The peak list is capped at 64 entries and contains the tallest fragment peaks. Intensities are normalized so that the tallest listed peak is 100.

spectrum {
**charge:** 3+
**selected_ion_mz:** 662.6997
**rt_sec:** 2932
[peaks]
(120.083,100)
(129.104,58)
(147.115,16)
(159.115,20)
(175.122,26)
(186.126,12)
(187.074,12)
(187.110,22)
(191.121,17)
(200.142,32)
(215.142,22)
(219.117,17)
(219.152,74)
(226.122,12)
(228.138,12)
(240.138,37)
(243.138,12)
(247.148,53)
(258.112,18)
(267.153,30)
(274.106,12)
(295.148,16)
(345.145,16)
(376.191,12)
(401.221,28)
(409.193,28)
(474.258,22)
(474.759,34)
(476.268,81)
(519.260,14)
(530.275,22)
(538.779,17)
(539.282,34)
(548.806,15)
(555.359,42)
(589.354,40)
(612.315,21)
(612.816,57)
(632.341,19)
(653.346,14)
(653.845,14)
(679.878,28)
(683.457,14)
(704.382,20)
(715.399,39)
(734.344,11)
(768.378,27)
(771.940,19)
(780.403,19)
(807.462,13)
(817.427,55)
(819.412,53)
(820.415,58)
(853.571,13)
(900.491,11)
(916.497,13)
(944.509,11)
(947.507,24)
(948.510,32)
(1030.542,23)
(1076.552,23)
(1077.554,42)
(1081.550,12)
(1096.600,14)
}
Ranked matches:
1) VSGEALAGEDGFGIKPPTIK 0.90
Molecular formula: C89H144N22O29
Monoisotopic mass: 1985.0470 Da
Protein match: Uridylate kinase (pyrH, A0A2R7ZZS6)
Residues: 13-32
Neutral mass: 1985.077 Da
Explained peaks: 147.115 -> y1, 555.359 -> y5, 683.457 -> y6, 853.571 -> y8, 679.878 -> y13 2+, 715.399 -> y14 2+, 771.940 -> y15 2+, 807.462 -> y16 2+, 900.491 -> y18 2+, 187.110 -> b2, 129.104 -> y1-H2O, 226.122 -> b3-H2O, 159.115 -> a2, 258.112 -> internal-GEA, 274.106 -> internal-SGE, 345.145 -> internal-SGEA, 120.083 -> immonium F
Likely co-fragmented peptide: FFNVGQLSEQR/2 at m/z 662.84, with 175.122 -> y1, 295.148 -> b2, 409.193 -> b3, 519.260 -> y4, 632.341 -> y5, 817.427 -> y7, 916.497 -> y8, 1030.542 -> y9

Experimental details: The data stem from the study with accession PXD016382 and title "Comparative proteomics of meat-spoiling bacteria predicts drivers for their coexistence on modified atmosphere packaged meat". Enzyme: trypsin. Tandem mass spectra were obtained on Q Exactive HF-X by means of HCD fragmentation.